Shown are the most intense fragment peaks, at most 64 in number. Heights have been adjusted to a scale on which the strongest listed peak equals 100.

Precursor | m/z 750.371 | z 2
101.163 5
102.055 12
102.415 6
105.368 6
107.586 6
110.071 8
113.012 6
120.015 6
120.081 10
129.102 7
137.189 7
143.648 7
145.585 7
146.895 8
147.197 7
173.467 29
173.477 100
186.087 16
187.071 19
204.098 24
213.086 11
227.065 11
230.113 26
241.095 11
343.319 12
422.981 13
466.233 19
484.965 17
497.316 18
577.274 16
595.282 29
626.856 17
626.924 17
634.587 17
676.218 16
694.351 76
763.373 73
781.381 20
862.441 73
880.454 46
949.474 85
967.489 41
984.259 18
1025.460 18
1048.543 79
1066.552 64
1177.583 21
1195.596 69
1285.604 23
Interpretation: SVVGHDVSVSVETQG
Probability: 99%
Intensity explained: 64%
Bonds covered: 8 of 14
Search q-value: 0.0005
Residues whose order the peaks leave open: S1-D6, Q14-G15
Ion assignments:
imm E	102.055
imm H	110.071
y(2)-H2O	186.087
y(2)-NH3	187.071
y(2)	204.098
int. TQ	230.113
b(6)-H2O	577.274
b(6)	595.282
b(7)	694.351
b(8)-H2O	763.373
b(8)	781.381
b(9)-H2O	862.441
b(9)	880.454
b(10)-H2O	949.474
b(10)	967.489
b(11)-H2O	1048.543
b(11)	1066.552
b(12)-H2O	1177.583
b(12)	1195.596

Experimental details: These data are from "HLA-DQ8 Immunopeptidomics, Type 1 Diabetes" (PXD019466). Sample origin: Homo sapiens. Was there a digestion step? No, the peptides were measured without protease treatment. Instrument: Orbitrap Fusion.